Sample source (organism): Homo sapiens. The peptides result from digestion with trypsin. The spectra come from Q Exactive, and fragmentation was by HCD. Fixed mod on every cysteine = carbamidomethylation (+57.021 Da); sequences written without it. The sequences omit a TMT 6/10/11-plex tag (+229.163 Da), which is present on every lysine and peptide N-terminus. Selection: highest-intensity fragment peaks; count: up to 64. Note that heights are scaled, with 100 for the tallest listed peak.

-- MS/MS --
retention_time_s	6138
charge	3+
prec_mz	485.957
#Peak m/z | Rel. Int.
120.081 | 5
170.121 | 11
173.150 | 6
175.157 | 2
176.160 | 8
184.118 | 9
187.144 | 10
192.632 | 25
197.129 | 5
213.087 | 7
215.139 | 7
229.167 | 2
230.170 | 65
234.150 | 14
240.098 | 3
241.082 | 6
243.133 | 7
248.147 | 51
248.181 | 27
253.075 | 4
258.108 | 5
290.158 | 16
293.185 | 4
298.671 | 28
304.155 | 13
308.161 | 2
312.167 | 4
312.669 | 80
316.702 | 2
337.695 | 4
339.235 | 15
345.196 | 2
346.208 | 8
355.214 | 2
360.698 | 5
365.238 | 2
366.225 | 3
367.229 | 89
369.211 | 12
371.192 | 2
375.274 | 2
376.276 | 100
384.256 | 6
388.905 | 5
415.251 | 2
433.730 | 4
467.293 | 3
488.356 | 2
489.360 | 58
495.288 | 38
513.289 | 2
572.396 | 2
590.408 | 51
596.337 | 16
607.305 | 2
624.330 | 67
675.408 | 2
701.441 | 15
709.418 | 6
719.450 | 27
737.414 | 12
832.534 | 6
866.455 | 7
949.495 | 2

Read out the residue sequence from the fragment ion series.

In neutral form, the 3+ precursor at m/z 485.957 has a mass of 1454.849 Da.

y-ion ladder, read starting at the C-terminus, from H2O plus a proton (19.018):
y1 376.276: +357.258 = K(+229.16)
y2 489.360: +113.084 = L/I
y3 590.408: +101.048 = T
y4 719.450: +129.042 = E
y5 832.534: +113.084 = L/I
Remaining mass between the last y ion and MH+: 623.32 = an unresolved gap

For the b series, read from the N-terminus and start from a proton (1.007):
b1 367.229: +366.222 = H with the terminal +229.16
b2 495.288: +128.059 = Q
b3 624.330: +129.042 = E
b4 737.414: +113.084 = L/I
b5 866.455: +129.041 = E
Between the last b ion and the whole peptide (MH+ - H2O): 571.39 = an unresolved gap

The matching sequence is HQELETLK, which has a calculated mass of 1454.850 Da. The steps do not tell L from I, so the letters chosen there are not shown by the ladders.

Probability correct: 99%
Peaks accounted for: y1 = 376.276 | y2 = 489.360 | y3 = 590.408 | y4 = 719.450 | y5 = 832.534 | b1 = 367.229 | b1²⁺ = 184.118 | b2 = 495.288 | b2²⁺ = 248.147 | b3 = 624.330 | b3²⁺ = 312.669 | b4 = 737.414 | b4²⁺ = 369.211 | b5 = 866.455 | b5²⁺ = 433.730 | y3-H2O = 572.396 | y4-H2O = 701.441 | b3-NH3 = 607.305 | b3-NH3²⁺ = 304.155 | b4-NH3²⁺ = 360.698 | b6-H2O = 949.495 | a1 = 339.235 | a2 = 467.293 | a3 = 596.337 | a4 = 709.418 | internal-TL-CO = 187.144 | internal-TL-H2O = 197.129 | internal-TL = 215.139 | internal-QE-H2O = 240.098 | internal-EL = 243.133 | internal-QE = 258.108 | internal-QEL = 371.192 | cleaved tag = 230.170